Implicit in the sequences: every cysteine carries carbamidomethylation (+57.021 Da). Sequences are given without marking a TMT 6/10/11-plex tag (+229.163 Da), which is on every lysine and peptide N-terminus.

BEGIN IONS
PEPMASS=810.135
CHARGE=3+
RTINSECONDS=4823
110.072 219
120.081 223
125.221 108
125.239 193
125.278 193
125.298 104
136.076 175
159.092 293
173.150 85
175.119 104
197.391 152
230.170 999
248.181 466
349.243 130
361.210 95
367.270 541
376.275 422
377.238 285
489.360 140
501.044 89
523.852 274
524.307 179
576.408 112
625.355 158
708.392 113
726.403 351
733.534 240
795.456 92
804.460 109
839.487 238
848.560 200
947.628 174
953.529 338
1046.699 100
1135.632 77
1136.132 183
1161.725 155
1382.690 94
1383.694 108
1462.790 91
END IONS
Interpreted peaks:
m/z 120.081: immonium F
m/z 159.092: immonium W
m/z 230.170: whole tag
m/z 349.243: a1
m/z 367.270: y2++
m/z 376.275: y1
m/z 377.238: b1
m/z 523.852: y5++
m/z 524.307: b2
m/z 625.355: b3
m/z 708.392: b4-H2O
m/z 726.403: b4
m/z 733.534: y2
m/z 795.456: y9++
m/z 804.460: prec-NH3+++
m/z 839.487: b5
m/z 848.560: y3
m/z 947.628: y4
m/z 953.529: b6
m/z 1046.699: y5
m/z 1161.725: y6
m/z 1382.690: b9
m/z 1383.694: b9 isotope
Top hit: FFTTINWQDVVDKK, probability 0.99
Modifications: only the fixed ones
Intensity explained: 69%
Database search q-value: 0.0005
Protein match: non-specific serine/threonine protein kinase (akt2, A0A8C5FS44)
Protein's organism: Gadus morhua
Residues whose order the peaks leave open: W7-Q8

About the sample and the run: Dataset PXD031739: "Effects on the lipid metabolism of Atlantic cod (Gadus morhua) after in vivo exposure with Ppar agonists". Source organism: Gadus morhua. Conditions of this sample: material: liver. Enzyme: trypsin. Fragmentation: HCD; instrument: Q Exactive.